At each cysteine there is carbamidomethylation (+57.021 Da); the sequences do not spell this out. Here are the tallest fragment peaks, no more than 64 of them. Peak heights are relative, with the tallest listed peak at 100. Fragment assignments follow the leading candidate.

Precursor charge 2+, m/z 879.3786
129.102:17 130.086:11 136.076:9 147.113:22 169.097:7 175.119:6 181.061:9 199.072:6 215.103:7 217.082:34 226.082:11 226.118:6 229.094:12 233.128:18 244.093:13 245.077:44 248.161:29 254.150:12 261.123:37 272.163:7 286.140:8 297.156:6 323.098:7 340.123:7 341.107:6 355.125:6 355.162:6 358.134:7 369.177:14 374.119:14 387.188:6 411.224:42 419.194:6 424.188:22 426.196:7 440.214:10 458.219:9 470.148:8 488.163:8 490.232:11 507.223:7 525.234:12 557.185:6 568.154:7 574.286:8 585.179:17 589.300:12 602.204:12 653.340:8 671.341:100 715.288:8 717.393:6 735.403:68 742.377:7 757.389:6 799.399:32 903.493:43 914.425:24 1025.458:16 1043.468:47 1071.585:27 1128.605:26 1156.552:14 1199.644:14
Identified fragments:
y1+ +K: 147.113
y2+ +T: 248.161
y3+ +Y: 411.224
y4+ +Y: 574.286
y5+ +P: 671.341
y6+ +A: 742.377
y7+ +G: 799.399
y8+ +D: 914.425
y9+ +E: 1043.468
y10+ +I: 1156.552
b2+ +DE: 245.077
b3+ +E: 374.119
b4+ +N: 488.163
b5+ +N: 602.204
b6+ +I: 715.288
y1-H2O+: 129.102
y1-NH3+: 130.086
y9-H2O+: 1025.458
b4-H2O+: 470.148
b5-NH3+: 585.179
a2+: 217.082
internal AP: 169.097
internal EN-H2O: 226.082
internal GAP: 226.118
internal NN: 229.094
internal PY-CO: 233.128
internal EN: 244.093
internal PY: 261.123
internal ENN-H2O: 340.123
internal ENN: 358.134
internal PYY: 424.188
internal PYYT: 525.234
imm Y: 136.076
Putative peptide: DEENNIEDGAPYYTK
Chance of being right: 99%
Also possible: none found
Elemental formula: C75H108N18O31
Mass error: -0.1 ppm
Matched intensity: 64%
Cleavages seen: 13 of 14
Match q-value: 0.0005
Protein match: 5'-AMP-activated protein kinase subunit beta-1 (LOC118265089, A0A2H1X3J5)
Location: 49-63
Order taken from the database: D1-E2

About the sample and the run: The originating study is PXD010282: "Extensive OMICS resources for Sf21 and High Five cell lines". The study's record names Spodoptera frugiperda and Trichoplusia ni. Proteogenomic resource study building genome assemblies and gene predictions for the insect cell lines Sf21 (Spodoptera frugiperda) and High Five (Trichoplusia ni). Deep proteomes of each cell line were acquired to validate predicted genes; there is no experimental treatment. The sample: strain: Sf21; material: cells; extract: tryptic peptides, high pH reversed-phase prefractionated; method: MaxQuant Andromeda peak list, HCD FTMS. Cleavage enzyme: trypsin. These are deconvoluted peaks, so an ion of higher charge, the precursor included, can appear at its 1+ m/z.